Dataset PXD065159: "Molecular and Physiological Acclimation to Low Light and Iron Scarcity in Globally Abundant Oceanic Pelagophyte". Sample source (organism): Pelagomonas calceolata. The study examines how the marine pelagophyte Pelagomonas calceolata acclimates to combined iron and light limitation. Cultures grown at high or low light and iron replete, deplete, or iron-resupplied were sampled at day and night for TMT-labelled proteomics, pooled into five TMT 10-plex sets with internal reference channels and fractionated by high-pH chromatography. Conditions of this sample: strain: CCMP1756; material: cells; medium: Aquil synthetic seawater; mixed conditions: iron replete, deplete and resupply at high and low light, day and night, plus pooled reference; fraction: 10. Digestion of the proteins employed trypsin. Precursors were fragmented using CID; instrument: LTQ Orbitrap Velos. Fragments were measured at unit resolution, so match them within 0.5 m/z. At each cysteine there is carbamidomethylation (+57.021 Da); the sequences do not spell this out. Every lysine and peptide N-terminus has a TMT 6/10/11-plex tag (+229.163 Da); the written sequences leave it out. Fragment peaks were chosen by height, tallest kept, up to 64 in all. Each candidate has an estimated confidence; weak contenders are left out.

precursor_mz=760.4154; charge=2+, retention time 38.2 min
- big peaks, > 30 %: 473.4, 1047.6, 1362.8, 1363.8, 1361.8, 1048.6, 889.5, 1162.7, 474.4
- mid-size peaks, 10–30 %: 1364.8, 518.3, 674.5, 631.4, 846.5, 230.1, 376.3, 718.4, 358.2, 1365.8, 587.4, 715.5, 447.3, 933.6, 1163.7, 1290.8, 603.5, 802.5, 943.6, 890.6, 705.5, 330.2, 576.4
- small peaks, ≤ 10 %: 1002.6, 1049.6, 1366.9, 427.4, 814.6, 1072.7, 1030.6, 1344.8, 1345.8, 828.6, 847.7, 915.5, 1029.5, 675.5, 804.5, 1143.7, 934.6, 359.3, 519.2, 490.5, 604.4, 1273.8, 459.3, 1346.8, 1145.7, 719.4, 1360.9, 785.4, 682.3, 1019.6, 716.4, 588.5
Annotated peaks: {"376.3": "y1", "473.4": "y2", "587.4": "y3", "674.5": "y4", "802.5": "y5", "889.5": "y6", "1002.6": "y7", "1162.7": "y8", "358.2": "b1", "518.3": "b2", "631.4": "b3", "718.4": "b4", "846.5": "b5", "933.6": "b6", "1047.6": "b7", "785.4": "y5-NH3", "1145.7": "y8-NH3", "828.6": "b5-H2O", "915.5": "b6-H2O", "1029.5": "b7-H2O", "1030.6": "b7-NH3", "330.2": "a1", "603.5": "a3", "1019.6": "a7", "474.4": "y2 isotope", "519.2": "b2 isotope", "588.5": "y3 isotope", "675.5": "y4 isotope", "719.4": "b4 isotope", "847.7": "b5 isotope", "890.6": "y6 isotope", "934.6": "b6 isotope", "1048.6": "b7 isotope", "1163.7": "y8 isotope"}
Call: QCLSQSNPK
Match confidence: very strong
Also possible: -
Modifications: only the fixed ones
Chemical formula: C58[13C]8H112N16[15N]2O20S
Theoretical neutral mass: 1518.8230 Da
Precursor mass error: -4.4 ppm
Matched intensity: 61%
Bonds covered: 8 of 8
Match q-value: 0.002
Observed mass: 1518.816 Da
Order not shown by the fragments: none